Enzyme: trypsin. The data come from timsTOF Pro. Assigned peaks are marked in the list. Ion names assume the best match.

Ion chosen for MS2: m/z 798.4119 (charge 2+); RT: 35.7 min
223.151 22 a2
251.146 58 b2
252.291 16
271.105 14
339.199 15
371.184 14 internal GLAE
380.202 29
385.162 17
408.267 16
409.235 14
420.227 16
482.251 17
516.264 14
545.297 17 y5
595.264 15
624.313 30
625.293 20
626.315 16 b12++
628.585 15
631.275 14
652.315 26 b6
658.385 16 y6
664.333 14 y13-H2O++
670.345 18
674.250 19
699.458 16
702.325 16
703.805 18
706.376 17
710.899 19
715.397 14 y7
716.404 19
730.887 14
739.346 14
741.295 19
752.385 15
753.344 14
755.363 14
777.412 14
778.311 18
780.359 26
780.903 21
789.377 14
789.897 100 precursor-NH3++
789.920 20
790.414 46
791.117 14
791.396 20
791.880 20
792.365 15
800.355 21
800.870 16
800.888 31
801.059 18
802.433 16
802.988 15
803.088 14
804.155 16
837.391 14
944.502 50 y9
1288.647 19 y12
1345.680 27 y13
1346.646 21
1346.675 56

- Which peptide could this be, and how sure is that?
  {"HLGAC[Carbamidomethyl]LTQGLAEVAR": "99%"}

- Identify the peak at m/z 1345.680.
  What appears at m/z 1345.680 is y13, namely the last 13 residues (GACLTQGLAEVAR), charge 1+.

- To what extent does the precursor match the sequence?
  We calculate m/z 798.4198, so the error is -9.8 ppm.

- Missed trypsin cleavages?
  None.